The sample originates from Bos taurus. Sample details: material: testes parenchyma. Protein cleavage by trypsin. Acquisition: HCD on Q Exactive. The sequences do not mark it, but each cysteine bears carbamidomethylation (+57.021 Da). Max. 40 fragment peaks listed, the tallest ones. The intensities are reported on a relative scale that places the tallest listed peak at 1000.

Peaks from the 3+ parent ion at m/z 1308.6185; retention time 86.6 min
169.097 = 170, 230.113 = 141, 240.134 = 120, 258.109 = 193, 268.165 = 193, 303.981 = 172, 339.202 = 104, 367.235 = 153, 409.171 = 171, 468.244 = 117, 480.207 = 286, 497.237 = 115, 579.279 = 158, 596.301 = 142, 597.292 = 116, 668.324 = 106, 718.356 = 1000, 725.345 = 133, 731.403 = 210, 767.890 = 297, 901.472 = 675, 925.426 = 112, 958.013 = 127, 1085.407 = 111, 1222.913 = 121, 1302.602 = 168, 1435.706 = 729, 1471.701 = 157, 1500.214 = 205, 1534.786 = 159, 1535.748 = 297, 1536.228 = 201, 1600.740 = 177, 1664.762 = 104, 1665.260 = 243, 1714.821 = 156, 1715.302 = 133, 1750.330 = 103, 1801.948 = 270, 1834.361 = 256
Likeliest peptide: QEPAAVEEAGPAEANEDDADIPAVVPLSEYDAVEREK
Estimated probability: 0.90
Modified residues: none | Calculated mass: 3922.8232 Da | Intensity explained: 84% | Cleavages seen: 12 of 36 | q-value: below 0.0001 | Protein: A-kinase anchoring protein 12 (AKAP12, A0A3Q1MSB2) | Position in protein: 798-834 | Organism: Bos taurus | Neutral mass: 3922.834 Da
Ion assignments:
169.097: int(PA)
230.113: a2
240.134: int(PAA)
258.109: b2
268.165: int(PAV)
339.202: int(PAAV)
367.235: int(PAVV)
409.171: b4-NH3
468.244: int(PAAVE)
480.207: b5-NH3
497.237: b5
579.279: b6-NH3
596.301: b6
597.292: int(PAAVEE)
718.356: y12^2+
725.345: b7
731.403: y6
767.890: y13^2+
901.472: y16^2+
925.426: b9
958.013: y17^2+
1222.913: y35^3+
1302.602: p-H2O^3+
1435.706: y12
1471.701: y27^2+
1500.214: y28^2+
1534.786: y13
1535.748: y29^2+
1664.762: y31^2+
1665.260: y31^2+ isotope
1801.948: y16